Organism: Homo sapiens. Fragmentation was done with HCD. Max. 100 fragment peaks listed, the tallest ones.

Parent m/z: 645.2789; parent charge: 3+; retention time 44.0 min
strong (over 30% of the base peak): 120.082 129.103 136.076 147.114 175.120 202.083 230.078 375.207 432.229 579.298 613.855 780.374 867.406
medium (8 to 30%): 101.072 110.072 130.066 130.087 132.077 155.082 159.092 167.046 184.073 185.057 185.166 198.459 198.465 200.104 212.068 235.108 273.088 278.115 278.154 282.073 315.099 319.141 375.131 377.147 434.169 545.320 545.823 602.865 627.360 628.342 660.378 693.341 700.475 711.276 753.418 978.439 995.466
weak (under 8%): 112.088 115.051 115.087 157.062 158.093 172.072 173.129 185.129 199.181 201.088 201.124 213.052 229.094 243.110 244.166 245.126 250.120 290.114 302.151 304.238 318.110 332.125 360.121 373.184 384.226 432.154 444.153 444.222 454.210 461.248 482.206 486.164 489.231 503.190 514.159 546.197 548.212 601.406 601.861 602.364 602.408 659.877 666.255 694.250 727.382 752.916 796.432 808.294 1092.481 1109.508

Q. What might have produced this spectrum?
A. {"NDFGNYNNQSSNFGPMK": "secure"}

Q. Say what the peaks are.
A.
imm(Q)	101.072
imm(F)	120.082
y1-H2O	129.103
y1-NH3	130.087
imm(Y)	136.076
y1	147.114
int(GP)	155.082
int(GN)	172.072
a2	202.083
b2-H2O	212.068
b2-NH3	213.052
int(NN)	229.094
b2	230.078
int(NQ)	243.110
int(NY-CO)	250.120
int(NY)	278.115
y2	278.154
int(FGP)	302.151
int(FGN)	319.141
b3-NH3	360.121
y3	375.207
b3	377.147
y4	432.229
b4	434.169
int(FGNY)	482.206
y9-H2O(2+)	489.231
b5	548.212
y5	579.298
y6	693.341
b6-NH3	694.250
b6	711.276
y7	780.374
b7-NH3	808.294
y8	867.406
y9-NH3	978.439
y9	995.466
y10-NH3	1092.481
y10	1109.508

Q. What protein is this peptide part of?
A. Heterogeneous nuclear ribonucleoprotein A1 (HNRNPA1, P09651), residues 313 to 329 (not unique: other genes encoding it, 2).

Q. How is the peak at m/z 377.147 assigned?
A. The peak at m/z 377.147 is assigned to b3, which represents the first 3 residues (NDF), charge 1+.

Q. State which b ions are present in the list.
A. b2, b3, b4, b5 and b6.

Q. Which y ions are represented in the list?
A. y1, y2, y3, y4, y5, y6, y7, y8, y9 and y10.